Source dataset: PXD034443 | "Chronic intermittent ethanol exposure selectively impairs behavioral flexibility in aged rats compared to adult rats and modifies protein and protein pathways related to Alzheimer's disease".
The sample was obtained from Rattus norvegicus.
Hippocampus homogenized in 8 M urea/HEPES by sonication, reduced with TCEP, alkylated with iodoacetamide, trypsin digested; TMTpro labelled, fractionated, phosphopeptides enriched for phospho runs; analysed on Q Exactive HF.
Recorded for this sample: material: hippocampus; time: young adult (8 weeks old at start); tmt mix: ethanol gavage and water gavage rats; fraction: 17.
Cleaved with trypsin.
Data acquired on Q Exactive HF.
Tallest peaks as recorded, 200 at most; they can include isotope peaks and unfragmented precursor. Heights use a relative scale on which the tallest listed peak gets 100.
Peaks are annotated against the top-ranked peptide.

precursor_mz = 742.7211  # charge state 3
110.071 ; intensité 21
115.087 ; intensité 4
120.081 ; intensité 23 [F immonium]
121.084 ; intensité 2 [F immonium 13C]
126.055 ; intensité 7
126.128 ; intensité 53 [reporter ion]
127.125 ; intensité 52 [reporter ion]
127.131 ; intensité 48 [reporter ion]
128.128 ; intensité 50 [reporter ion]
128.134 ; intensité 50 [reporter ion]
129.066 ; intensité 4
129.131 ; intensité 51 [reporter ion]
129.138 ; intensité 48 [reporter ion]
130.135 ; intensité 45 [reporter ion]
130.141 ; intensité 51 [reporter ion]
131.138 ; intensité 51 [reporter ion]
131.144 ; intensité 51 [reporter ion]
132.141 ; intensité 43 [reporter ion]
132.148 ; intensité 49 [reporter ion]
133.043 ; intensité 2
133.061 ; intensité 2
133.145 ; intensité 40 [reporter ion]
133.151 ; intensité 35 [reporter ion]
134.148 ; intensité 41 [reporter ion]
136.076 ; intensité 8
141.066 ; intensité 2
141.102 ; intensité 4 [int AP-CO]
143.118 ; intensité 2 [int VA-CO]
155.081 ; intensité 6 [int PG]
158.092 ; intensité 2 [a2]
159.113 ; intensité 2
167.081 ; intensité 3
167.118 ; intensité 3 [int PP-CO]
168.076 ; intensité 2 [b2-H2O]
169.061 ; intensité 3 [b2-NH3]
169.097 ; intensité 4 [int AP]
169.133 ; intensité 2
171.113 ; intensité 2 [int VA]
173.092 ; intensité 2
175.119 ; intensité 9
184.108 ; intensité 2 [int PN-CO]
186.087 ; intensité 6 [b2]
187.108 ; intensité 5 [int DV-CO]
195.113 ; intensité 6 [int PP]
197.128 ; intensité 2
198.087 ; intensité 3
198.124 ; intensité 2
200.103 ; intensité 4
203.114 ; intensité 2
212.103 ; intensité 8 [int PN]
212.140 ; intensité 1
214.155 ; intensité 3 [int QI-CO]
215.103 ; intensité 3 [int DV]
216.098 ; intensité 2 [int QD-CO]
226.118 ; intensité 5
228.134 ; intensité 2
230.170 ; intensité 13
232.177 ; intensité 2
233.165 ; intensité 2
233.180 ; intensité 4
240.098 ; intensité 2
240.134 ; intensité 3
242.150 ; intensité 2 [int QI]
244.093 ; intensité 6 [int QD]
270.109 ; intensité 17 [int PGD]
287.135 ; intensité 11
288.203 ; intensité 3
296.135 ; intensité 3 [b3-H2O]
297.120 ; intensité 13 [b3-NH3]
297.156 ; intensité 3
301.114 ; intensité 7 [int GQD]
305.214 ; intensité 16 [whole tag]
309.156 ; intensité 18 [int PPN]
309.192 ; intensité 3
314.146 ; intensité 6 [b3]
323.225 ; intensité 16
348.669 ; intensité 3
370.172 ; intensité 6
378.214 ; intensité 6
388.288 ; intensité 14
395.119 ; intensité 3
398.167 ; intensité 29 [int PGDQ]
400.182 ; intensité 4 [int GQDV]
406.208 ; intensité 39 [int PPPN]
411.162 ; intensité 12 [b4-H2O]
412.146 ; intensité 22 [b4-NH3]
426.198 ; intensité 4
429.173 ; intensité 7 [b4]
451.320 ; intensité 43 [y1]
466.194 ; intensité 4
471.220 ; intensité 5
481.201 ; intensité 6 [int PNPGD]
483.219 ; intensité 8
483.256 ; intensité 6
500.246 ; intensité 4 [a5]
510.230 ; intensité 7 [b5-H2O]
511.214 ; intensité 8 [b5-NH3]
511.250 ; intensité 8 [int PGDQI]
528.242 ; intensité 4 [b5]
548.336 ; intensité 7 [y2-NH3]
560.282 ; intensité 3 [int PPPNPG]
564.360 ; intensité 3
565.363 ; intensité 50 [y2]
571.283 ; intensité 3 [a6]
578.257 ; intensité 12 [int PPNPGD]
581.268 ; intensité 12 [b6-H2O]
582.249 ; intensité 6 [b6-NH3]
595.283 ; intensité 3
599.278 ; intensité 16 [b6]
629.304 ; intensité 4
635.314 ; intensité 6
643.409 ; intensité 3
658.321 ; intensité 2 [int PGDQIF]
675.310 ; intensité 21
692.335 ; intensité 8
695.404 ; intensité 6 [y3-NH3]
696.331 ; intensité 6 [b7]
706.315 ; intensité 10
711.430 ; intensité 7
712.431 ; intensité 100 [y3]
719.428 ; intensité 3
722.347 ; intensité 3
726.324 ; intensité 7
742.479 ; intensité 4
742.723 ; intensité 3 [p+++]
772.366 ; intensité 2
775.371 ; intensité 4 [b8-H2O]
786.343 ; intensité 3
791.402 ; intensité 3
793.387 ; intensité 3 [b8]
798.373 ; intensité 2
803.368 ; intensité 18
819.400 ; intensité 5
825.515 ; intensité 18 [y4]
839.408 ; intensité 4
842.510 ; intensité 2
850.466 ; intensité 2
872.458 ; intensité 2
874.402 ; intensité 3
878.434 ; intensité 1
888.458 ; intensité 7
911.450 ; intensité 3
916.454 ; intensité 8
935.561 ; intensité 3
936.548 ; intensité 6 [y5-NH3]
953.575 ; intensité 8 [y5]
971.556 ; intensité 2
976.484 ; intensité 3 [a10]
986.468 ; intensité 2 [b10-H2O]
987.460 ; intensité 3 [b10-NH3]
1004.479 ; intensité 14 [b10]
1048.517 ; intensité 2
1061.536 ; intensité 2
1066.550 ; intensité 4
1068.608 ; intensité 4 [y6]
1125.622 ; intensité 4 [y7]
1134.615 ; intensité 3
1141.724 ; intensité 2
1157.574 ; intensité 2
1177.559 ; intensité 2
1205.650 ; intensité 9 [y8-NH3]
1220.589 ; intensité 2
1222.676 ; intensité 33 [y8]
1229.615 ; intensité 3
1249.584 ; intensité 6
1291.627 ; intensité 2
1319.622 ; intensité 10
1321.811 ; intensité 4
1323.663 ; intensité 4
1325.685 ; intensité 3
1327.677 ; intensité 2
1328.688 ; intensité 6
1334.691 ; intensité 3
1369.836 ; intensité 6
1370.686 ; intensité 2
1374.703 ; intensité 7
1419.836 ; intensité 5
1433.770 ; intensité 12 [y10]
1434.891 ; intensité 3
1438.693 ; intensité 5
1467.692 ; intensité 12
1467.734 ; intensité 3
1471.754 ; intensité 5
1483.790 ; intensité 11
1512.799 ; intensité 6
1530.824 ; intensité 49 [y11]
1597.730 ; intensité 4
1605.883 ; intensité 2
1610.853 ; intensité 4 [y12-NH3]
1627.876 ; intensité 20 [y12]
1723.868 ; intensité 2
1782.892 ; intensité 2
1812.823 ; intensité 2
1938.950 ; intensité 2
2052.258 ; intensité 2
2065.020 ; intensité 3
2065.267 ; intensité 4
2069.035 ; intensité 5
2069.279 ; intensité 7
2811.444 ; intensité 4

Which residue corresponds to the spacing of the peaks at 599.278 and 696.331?
Measured gap 97.053 versus residue mass 97.053: a match to proline (P).

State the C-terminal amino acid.
K, lysine.

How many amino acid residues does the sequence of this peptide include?
Residues: 18.

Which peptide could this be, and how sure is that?
QGQDVAPPPNPGDQIFNK[+304.2071]
Certainty: confident, 99%